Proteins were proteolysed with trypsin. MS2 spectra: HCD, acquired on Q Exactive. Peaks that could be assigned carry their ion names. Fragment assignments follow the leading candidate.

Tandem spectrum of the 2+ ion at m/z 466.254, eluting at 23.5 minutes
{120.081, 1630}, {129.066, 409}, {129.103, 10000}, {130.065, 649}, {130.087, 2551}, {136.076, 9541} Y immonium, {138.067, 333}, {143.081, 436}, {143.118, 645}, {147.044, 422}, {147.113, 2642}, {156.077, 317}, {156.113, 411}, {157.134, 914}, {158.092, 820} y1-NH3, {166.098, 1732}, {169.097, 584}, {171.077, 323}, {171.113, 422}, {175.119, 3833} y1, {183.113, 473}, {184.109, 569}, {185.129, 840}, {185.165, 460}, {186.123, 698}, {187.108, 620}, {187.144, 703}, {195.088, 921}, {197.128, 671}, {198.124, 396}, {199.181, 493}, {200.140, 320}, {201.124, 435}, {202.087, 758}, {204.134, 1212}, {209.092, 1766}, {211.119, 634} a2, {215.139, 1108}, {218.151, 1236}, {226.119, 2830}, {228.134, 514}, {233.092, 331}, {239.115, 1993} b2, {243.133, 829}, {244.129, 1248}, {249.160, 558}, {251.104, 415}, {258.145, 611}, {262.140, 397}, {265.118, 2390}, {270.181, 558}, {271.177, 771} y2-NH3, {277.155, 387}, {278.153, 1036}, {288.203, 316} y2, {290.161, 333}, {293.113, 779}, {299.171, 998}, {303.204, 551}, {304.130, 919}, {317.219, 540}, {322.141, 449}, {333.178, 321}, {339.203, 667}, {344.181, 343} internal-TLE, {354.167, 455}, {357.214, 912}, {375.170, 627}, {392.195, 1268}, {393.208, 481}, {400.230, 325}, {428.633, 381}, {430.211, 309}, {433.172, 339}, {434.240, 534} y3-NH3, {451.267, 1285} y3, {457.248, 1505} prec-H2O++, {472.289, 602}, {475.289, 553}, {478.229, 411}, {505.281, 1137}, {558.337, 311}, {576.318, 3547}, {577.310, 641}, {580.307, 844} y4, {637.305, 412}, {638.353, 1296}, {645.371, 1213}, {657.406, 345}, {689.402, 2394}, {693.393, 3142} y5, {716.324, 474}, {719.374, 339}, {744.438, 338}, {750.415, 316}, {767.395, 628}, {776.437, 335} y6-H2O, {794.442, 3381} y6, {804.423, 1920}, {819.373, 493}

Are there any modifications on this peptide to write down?
No, none to report.

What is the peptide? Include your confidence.
* HTLEYLR, probability 99%